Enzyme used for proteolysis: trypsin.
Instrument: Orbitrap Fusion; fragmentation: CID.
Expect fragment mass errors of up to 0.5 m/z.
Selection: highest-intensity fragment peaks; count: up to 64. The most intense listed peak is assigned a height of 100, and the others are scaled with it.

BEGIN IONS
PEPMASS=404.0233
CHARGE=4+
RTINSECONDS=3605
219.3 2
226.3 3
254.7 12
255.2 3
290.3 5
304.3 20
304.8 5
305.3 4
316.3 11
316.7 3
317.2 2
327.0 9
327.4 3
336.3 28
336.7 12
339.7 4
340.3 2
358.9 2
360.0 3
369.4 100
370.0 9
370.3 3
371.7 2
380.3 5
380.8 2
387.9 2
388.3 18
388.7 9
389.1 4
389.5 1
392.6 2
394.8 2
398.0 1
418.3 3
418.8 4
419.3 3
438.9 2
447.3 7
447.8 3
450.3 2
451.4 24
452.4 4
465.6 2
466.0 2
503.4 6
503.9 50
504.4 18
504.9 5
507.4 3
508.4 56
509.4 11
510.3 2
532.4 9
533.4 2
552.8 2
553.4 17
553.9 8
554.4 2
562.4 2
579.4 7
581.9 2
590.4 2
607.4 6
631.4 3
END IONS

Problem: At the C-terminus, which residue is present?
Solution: K, lysine.

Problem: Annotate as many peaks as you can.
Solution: y2++ at 254.7, y3++ at 304.3, b1++ at 369.4, y1 at 451.4, y1 iso1 at 452.4, b4++ at 503.9, y2 at 508.4, y2 iso1 at 509.4, b5++ at 553.4, y3 at 607.4

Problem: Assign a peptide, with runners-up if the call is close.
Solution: [iTRAQ8plex]-K[iTRAQ8plex]VGIVGK[iTRAQ8plex] (98%)

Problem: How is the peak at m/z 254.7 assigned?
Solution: The signal at m/z 254.7 is annotated y2++: the last 2 residues (GK), charge 2+.